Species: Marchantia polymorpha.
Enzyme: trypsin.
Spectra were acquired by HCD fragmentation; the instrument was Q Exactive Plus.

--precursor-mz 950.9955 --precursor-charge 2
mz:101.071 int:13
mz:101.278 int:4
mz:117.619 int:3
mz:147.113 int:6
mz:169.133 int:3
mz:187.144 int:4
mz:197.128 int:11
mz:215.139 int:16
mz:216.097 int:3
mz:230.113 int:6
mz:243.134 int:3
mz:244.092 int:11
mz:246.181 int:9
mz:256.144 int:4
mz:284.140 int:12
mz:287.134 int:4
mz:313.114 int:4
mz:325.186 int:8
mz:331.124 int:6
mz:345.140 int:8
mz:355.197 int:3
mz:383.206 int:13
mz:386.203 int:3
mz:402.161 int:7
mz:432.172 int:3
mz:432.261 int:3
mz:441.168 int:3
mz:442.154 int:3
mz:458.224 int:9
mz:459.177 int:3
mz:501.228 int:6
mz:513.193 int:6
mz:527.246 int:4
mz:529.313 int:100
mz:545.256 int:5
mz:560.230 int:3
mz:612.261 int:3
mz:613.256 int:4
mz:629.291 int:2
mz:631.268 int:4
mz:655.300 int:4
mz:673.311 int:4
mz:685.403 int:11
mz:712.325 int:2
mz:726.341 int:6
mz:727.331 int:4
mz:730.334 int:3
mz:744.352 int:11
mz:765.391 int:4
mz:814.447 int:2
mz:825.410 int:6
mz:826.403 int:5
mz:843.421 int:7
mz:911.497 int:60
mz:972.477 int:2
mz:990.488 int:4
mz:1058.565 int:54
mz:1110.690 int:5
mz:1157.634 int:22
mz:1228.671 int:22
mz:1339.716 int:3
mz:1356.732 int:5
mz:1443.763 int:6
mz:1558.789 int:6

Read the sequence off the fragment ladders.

From precursor m/z 950.9955 and charge 2+, the neutral mass comes to 1899.976 Da.

The y ions, taken from the C-terminus, build up from water plus a proton (19.018):
y1 147.113: +128.095 = K
y2 246.181: +99.068 = V
y3 432.261: +186.080 = W
y4 529.313: +97.052 = P
y ion 685.403: +156.090 = perhaps R, or G + V (order unknown)
y ion 814.447: +129.044 = E
y ion 911.497: +97.050 = P
y ion 1058.565: +147.068 = F
y ion 1157.634: +99.069 = V
y ion 1228.671: +71.037 = A
y ion 1356.732: +128.061 = Q
y ion 1443.763: +87.031 = S
y ion 1558.789: +115.026 = D
MH+ - last y ion: 342.19 = perhaps R + W (order unknown)

Here is the b series, read from the N-terminus and starting from a proton (1.007):
b2 215.139: +214.132 = perhaps L/I + T (order unknown)
b4 458.224: +243.085 = perhaps D + Q, or E + N, or G + W (order unknown)
b5 545.256: +87.032 = S
b6 673.311: +128.055 = Q
b7 744.352: +71.041 = A
b8 843.421: +99.069 = V
b9 990.488: +147.067 = F

Between the cleavages of b 215.139 and y 1558.789, by the precursor mass: 128.06 = Q

What the steps support is <gap 214.132>QDSQAVFPE<gap 156.090>PWVK; they leave the rest open.

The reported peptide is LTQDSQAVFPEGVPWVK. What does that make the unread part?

LT weighs 214.132, for the gap of 214.132.
GV weighs 156.090, for the gap of 156.090.
Total: 1899.973 Da calculated, 1899.976 Da from the precursor.

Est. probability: 99%
Matched peaks:
101.071 imm. Q
147.113 y(1)
187.144 a(2)
197.128 b(2)-H2O
215.139 b(2)
216.097 int SQ
230.113 int TQ
244.092 int QD
246.181 y(2)
256.144 int PW-CO
284.140 int PW
287.134 int SQA
313.114 int QDS-H2O
325.186 b(3)-H2O
331.124 int QDS
345.140 int TQD
383.206 int VPW
386.203 int SQAV
402.161 int DSQA
432.172 int TQDS
432.261 y(3)
458.224 b(4)
527.246 b(5)-H2O
529.313 y(4)
545.256 b(5)
655.300 b(6)-H2O
673.311 b(6)
685.403 y(6)
726.341 b(7)-H2O
727.331 b(7)-NH3
744.352 b(7)
814.447 y(7)
825.410 b(8)-H2O
843.421 b(8)
911.497 y(8)
972.477 b(9)-H2O
990.488 b(9)
1058.565 y(9)
1157.634 y(10)
1228.671 y(11)
1339.716 y(12)-NH3
1356.732 y(12)
1443.763 y(13)
1558.789 y(14)